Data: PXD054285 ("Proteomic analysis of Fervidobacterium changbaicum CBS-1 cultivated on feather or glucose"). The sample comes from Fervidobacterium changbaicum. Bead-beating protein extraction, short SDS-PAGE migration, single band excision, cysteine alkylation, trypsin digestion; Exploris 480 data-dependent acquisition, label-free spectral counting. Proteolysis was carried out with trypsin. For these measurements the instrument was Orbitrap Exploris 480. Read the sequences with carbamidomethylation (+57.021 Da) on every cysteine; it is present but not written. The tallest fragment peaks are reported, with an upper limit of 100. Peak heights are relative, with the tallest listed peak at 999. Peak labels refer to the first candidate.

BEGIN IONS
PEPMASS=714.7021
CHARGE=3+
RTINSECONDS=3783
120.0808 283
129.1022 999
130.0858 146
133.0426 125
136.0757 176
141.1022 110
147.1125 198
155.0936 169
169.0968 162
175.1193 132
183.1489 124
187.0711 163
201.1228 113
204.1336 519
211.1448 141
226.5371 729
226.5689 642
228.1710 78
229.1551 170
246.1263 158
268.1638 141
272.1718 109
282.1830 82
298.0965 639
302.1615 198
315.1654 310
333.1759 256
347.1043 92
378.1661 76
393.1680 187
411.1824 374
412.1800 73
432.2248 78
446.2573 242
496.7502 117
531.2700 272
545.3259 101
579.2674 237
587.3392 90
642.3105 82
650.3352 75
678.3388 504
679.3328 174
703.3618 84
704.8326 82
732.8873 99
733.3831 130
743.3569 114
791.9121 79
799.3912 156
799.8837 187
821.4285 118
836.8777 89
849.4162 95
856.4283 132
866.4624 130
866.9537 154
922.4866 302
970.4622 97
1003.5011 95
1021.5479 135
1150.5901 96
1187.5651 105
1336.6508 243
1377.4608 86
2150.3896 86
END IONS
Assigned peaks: {"129.10": "y1-18", "298.10": "b2", "204.13": "y2", "678.34": "b6", "411.18": "b3", "315.17": "y3-18", "922.49": "y8", "120.08": "Imm-F", "333.18": "y3", "1336.65": "y12", "446.26": "y4", "579.27": "b5", "147.11": "y1", "393.17": "b3-18", "187.07": "int GE", "169.10": "int PA", "799.39": "b14^2+", "130.09": "y1-17", "211.14": "int LP", "268.16": "int PAV", "1021.55": "y9", "733.38": "y13^2+ iso1", "866.46": "y16^2+", "133.04": "Imm-C(cam)", "183.15": "int LP-28", "821.43": "y7", "496.75": "b9^2+", "201.12": "int VT", "141.10": "int PA-28", "545.33": "y5", "732.89": "y13^2+", "1150.59": "y10", "282.18": "int LPA", "432.22": "b8^2+", "228.17": "int VK", "378.17": "int TFE"}
Possible identities:
1. HCLPAVKGEEVTFEVIEGK, probability 99%
Error: +0.8 ppm
Bonds covered: 15 of 18
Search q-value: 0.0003
Protein: Ornithine carbamoyltransferase (argF, A0ABX5QQI8)
Location: 271-289
Precursor neutral mass: 2141.084 Da